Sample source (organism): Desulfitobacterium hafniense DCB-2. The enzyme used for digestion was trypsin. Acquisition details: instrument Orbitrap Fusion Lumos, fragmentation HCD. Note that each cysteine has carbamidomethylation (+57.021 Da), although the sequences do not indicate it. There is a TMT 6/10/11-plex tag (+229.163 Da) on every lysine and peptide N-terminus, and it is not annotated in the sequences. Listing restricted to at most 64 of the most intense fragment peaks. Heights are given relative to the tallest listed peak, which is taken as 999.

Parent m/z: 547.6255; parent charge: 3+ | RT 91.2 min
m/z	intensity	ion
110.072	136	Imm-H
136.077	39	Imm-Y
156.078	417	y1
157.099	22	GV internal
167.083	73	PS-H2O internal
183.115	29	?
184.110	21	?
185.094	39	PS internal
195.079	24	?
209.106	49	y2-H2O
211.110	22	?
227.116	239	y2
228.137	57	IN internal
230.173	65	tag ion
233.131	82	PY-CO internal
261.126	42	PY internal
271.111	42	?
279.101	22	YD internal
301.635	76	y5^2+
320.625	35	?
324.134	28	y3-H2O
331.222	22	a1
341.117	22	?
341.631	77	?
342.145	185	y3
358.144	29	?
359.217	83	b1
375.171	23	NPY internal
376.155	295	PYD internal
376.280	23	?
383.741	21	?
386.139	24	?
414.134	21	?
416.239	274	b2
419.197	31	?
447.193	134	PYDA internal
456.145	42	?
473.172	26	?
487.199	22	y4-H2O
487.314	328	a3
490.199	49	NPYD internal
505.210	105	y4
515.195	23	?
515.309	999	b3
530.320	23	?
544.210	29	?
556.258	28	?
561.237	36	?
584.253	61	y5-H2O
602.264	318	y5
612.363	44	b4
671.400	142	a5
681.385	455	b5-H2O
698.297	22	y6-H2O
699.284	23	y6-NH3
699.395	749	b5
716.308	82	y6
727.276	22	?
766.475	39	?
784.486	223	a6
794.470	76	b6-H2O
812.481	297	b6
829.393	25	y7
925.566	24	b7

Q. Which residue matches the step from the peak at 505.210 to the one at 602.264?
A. A residue mass of 97.053, that of proline (P), matches the observed gap of 97.054.

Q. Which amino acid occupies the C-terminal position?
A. H, that is, histidine.

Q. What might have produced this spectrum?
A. EGVPSIINPYDAH
Match probability: 0.99

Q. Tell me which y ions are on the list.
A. y1, y2, y3, y4, y5, y6 and y7.

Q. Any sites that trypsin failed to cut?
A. It has none.